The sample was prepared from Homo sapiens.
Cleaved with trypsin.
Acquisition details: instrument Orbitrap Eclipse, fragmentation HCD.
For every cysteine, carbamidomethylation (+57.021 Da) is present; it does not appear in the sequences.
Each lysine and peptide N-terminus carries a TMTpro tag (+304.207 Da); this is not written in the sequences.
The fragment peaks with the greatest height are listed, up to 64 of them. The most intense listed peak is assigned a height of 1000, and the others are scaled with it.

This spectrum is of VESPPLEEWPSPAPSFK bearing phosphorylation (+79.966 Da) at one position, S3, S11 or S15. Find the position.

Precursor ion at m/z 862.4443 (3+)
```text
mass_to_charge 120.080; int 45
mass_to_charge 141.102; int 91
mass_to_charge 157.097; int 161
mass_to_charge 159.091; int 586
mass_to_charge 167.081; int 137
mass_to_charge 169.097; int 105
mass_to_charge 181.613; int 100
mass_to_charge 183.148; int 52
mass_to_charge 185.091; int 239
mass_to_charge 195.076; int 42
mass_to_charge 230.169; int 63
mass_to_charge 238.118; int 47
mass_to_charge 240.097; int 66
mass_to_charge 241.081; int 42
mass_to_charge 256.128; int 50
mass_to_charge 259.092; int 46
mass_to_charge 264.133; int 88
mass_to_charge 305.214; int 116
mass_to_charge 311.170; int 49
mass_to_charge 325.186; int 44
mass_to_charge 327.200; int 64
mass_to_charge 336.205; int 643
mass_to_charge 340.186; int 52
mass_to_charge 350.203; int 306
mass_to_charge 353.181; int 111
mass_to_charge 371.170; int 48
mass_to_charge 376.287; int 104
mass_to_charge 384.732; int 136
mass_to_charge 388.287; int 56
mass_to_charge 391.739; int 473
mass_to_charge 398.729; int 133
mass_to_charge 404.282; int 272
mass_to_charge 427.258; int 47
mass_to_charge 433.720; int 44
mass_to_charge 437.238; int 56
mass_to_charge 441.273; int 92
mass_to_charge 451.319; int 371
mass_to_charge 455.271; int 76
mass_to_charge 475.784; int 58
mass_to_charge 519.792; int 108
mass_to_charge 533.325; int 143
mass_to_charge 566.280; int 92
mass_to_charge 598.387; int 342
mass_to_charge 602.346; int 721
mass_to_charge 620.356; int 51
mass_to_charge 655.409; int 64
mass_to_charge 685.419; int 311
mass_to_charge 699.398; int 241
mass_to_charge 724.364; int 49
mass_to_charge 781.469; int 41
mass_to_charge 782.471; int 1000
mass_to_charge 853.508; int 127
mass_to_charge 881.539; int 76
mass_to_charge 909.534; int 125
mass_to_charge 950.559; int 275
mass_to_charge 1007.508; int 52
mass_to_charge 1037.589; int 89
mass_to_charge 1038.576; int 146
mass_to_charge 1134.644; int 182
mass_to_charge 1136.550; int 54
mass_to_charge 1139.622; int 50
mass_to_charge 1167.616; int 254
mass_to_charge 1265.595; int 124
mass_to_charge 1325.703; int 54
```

The site is S3: VES[Phospho]PPLEEWPSPAPSFK. Supporting ion data: y7 at 1037.589, y8 at 1134.644 and b8 at 1265.595. Fit: S3, not S11. Supporting ion data: y4(2+) at 391.739, y3 at 685.419 and y4 at 782.471. Fit: S3, not S15.

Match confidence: near certain
Matched peaks: 451.319 y1 +K | 598.387 y2 +F | 685.419 y3 +S | 782.471 y4 +P | 391.739 y4(2+) | 853.508 y5 +A | 427.258 y5(2+) | 950.559 y6 +P | 475.784 y6(2+) | 1037.589 y7 +S | 1134.644 y8 +P | 404.282 b1 +V | 533.325 b2 +E | 1007.508 b6 | 1136.550 b7 +E | 1265.595 b8 +E | 602.346 b3-H3PO4 | 699.398 b4-H3PO4 | 909.534 b6-H3PO4 | 1038.576 b7-H3PO4 | 1167.616 b8-H3PO4 | 376.287 a1 | 141.102 int. PA-CO | 157.097 int. PS-CO | 167.081 int. PS-H2O | 169.097 int. PA | 185.091 int. PS | 238.118 int. SPA-H2O | 241.081 int. EE-H2O | 256.128 int. SPA | 259.092 int. EE | 340.186 int. PLE | 353.181 int. PSPA | 371.170 int. WPS | 437.238 int. PPLE | 566.280 int. PPLEE | 120.080 immonium F | 159.091 immonium W | 305.214 whole tag